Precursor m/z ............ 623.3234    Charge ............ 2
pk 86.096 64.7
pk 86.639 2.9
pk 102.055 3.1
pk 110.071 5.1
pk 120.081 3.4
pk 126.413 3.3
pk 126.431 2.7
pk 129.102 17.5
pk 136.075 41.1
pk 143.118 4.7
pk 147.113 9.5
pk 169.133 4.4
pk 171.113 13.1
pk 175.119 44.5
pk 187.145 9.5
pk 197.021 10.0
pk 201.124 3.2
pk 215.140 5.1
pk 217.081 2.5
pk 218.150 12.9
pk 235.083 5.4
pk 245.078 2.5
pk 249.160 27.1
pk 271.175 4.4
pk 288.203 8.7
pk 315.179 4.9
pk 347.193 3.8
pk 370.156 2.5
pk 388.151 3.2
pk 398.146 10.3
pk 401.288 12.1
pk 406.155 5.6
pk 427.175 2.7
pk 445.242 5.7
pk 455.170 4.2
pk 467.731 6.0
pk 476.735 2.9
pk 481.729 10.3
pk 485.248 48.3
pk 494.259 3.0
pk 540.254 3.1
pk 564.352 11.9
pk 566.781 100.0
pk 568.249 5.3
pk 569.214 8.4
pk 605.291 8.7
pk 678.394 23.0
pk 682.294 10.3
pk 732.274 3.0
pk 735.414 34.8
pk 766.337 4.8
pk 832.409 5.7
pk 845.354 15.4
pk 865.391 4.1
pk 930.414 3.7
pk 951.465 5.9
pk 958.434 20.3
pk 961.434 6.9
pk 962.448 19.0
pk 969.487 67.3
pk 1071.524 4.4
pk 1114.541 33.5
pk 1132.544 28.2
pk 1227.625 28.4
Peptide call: LYD(-h2o)HGNYLLR
Estimated probability: 90%
Chemical formula: C58H84N16O15
Monoisotopic mass: 1244.6302 Da
Mass error: +1.6 ppm
Intensity explained: 72%
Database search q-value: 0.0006
Observed mass: 1244.632 Da
Order not fixed by the main ion series: D3-H4
Peak assignments:
y9^2	566.781
y8	969.487
immonium L/I	86.096
y8^2	485.248
y1	175.119
immonium Y	136.075
y6	735.414
y9-H2O	1114.541
y9	1132.544
a2	249.160
y5	678.394
b8	958.434
b7	845.354
y3	401.288
y4	564.352
b6	682.294
internal-YD(-h2o)H	398.146
y2	288.203
y8-H2O	951.465
internal-D(-h2o)H	235.083
b5	568.249
immonium H	110.071
b9	1071.524
y2-NH3	271.175
internal-YD(-h2o)HG	455.170
a5	540.254
y8-NH3^2	476.735

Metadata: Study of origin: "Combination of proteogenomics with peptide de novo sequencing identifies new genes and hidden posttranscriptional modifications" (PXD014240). Source organism: Sordaria macrospora. Conditions of this sample: strain: R19027 (wild type); genotype: wild type; genome: PRJNA391581; material: mycelium; time: 7 days; medium: BMM liquid medium; method: trypsin digestion, pH 8. Digest: trypsin.